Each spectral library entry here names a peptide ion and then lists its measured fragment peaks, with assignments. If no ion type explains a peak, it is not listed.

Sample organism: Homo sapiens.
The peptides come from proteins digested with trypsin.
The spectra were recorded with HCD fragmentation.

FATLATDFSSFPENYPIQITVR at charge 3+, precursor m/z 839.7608
826.514; 100 (y7)
120.081; 45 (F immonium)
341.145; 22 (internal-PEN)
136.076; 17 (Y immonium)
616.378; 17 (y5)
1329.717; 17 (y11)
227.102; 16 (internal-PE)
1103.621; 13 (y9)
413.760; 13 (y7^2)
989.578; 13 (y8)
665.361; 10 (y11^2)
729.462; 10 (y6)
175.119; 10 (y1)
375.235; 10 (y3)
219.112; 9 (b2)
504.210; 9 (internal-PENY)
183.149; 8 (internal-PI-CO)
320.160; 8 (b3)
302.150; 8 (b3-H2O)
199.107; 7 (internal-PE-CO)
488.319; 7 (y4)
191.117; 6 (a2)
339.203; 5 (internal-PIQ)
211.145; 5 (internal-PI)
1232.657; 5 (y10)
656.850; 5 (y11-NH3^2)
215.139; 5 (internal-TL)
187.144; 4 (internal-TL-CO)
415.235; 4 (b4-H2O)
268.165; 4 (internal-ATL-H2O)
486.269; 4 (b5-H2O)
702.345; 3 (b7-H2O)
197.128; 3 (internal-TL-H2O)
867.421; 3 (b8)
1170.557; 3 (b11-H2O)
849.418; 3 (b8-H2O)
286.173; 3 (internal-ATL)
274.187; 3 (y2)
1313.691; 3 (y11-NH3 isotope)
504.283; 3 (b5)
101.071; 3 (Q immonium)
1312.683; 3 (y11-NH3)
495.293; 3 (y8^2)
587.320; 3 (b6-H2O)
201.123; 3 (internal-TV)
235.108; 3 (internal-FS)
809.483; 2 (y7-NH3)
433.246; 2 (b4)
242.150; 2 (internal-IQ)
656.350; 2 (y11-H2O^2)
173.092; 2 (internal-AT)
936.449; 2 (b9-H2O)
599.350; 2 (y5-NH3)
185.129; 2 (internal-LA)
Est. probability: 0.99

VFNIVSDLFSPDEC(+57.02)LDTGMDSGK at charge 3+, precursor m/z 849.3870
120.081; 100 (F immonium)
810.326; 50 (y8)
695.298; 36 (y7)
712.784; 34 (y13^2)
361.187; 28 (b3)
291.166; 28 (y3)
594.255; 26 (y6)
129.102; 24 (y1-H2O)
474.273; 23 (b4)
219.149; 22 (a2)
923.405; 21 (y9)
147.113; 19 (y1)
406.192; 19 (y4)
1424.565; 17 (y13)
1083.445; 17 (y10)
342.130; 16 (internal-PDE)
247.144; 15 (b2)
1212.475; 13 (y11)
130.086; 12 (y1-NH3)
204.134; 12 (y2)
446.276; 11 (a4)
104.053; 11 (M immonium)
573.336; 10 (b5)
775.394; 10 (b7)
375.203; 10 (internal-FNI)
756.306; 9 (y14^2)
102.055; 9 (E immonium)
502.160; 9 (internal-PDEC(+57.02))
888.475; 8 (b8)
187.107; 8 (y2-NH3)
1327.521; 8 (y12)
300.120; 8 (internal-SPD)
537.234; 7 (y5)
133.043; 6 (C(cam) immonium)
703.775; 5 (y13-H2O^2)
Est. probability: 0.99

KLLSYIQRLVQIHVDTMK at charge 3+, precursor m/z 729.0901
129.103; 100 (y1-H2O)
972.551; 96 (y16^2)
916.005; 52 (y15^2)
1029.095; 50 (y17^2)
723.426; 31 (parent-NH3^3)
379.204; 23 (y3)
494.231; 22 (y4)
136.077; 18 (Y immonium)
872.490; 18 (y14^2)
147.114; 16 (y1)
110.072; 15 (H immonium)
904.038; 14 (b15^2)
593.301; 13 (y5)
242.188; 13 (b2)
964.042; 12 (y16-NH3^2)
790.953; 12 (y13^2)
971.513; 10 (y8)
723.090; 10 (parent-H2O^3)
843.445; 10 (y7)
130.087; 10 (y1-NH3)
355.273; 9 (b3)
1020.086; 9 (b17^2)
278.155; 9 (y2)
907.496; 9 (y15-NH3^2)
963.552; 8 (y16-H2O^2)
201.125; 8 (internal-LS)
337.262; 7 (b3-H2O)
225.161; 7 (b2-NH3)
672.420; 7 (b11^2 isotope)
955.058; 7 (b16^2 isotope)
796.993; 7 (b13^2)
734.415; 7 (y12^2)
671.920; 7 (b11^2)
224.177; 6 (b2-H2O)
607.891; 6 (b10^2)
352.163; 5 (internal-HVD)
1455.927; 5 (b12)
954.557; 5 (b16^2)
945.560; 4 (b16-H2O^2)
476.223; 4 (y4-H2O)
846.524; 4 (b7)
712.344; 4 (y6-H2O)
228.136; 4 (internal-VQ)
173.130; 3 (internal-LS-CO)
953.500; 2 (y8-H2O)
Est. probability: 0.99

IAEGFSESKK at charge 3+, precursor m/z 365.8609
491.746; 100 (y9^2)
447.223; 50 (y8-H2O^2)
782.406; 36 (y7)
456.228; 26 (y8^2)
578.316; 25 (y5)
391.705; 20 (y7^2)
173.093; 19 (internal-AE-CO)
157.134; 19 (a2)
185.128; 18 (b2)
201.087; 14 (internal-AE)
362.242; 12 (y3)
120.081; 12 (F immonium)
491.281; 8 (y4)
289.661; 7 (y5^2)
129.103; 6 (y1-H2O)
258.109; 6 (internal-AEG)
725.387; 5 (y6)
482.742; 3 (y9-H2O^2)
147.113; 3 (y1)
130.086; 2 (y1-NH3)
216.134; 2 (internal-SK)
275.209; 2 (y2)
363.195; 2 (y6^2)
181.624; 2 (y3^2)
187.072; 1 (internal-EG)
Est. probability: 0.99

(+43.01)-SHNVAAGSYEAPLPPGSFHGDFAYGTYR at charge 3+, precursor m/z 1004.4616
836.379; 100 (y15^2)
481.214; 32 (b4)
1671.755; 28 (y15)
382.146; 24 (b3)
552.251; 20 (b5)
1130.484; 19 (b11)
623.289; 16 (b6)
1266.094; 15 (y24^2)
1340.621; 15 (b13)
1231.067; 14 (y23^2 isotope)
1574.699; 12 (y14)
941.449; 12 (y17^2)
1195.050; 11 (y22^2)
268.103; 9 (b2)
1059.445; 9 (b10)
976.966; 9 (y18^2)
1049.466; 8 (y9)
1230.574; 8 (y23^2)
998.791; 8 (parent-NH3^3)
877.418; 7 (y7)
961.449; 7 (y27^3 isotope)
1881.900; 6 (y17)
1186.529; 6 (y10)
749.331; 5 (b8-H2O)
453.219; 5 (a4)
787.855; 5 (y14^2)
680.310; 5 (b7)
1315.626; 5 (y25^2)
1372.641; 5 (y26^2)
767.340; 5 (b8)
530.227; 5 (b10^2)
250.093; 4 (b2-H2O)
593.767; 4 (y10^2)
565.745; 4 (b11^2)
1123.017; 4 (y20^2)
961.119; 4 (y27^3)
912.395; 4 (b9-H2O)
827.375; 3 (y15-H2O^2)
1113.464; 3 (b11-NH3)
496.250; 3 (y4)
183.149; 3 (internal-PL-CO)
1323.598; 3 (b13-NH3)
535.227; 3 (b5-NH3)
1041.486; 3 (y19^2)
606.262; 3 (b6-NH3)
930.404; 3 (b9)
211.144; 3 (internal-PL)
456.699; 2 (b9-H2O^2)
659.314; 2 (y5)
992.450; 2 (y8)
1312.627; 2 (a13)
354.151; 2 (a3)
1333.594; 2 (y11)
730.351; 2 (y6)
1785.842; 2 (y16 isotope)
614.269; 2 (b12^2)
464.187; 2 (b4-NH3)
365.119; 2 (b3-NH3)
293.113; 2 (internal-YE)
1032.479; 2 (y19-H2O^2)
1420.622; 2 (y12)
1784.846; 2 (y16)
1112.476; 2 (b11-H2O)
Est. probability: 0.99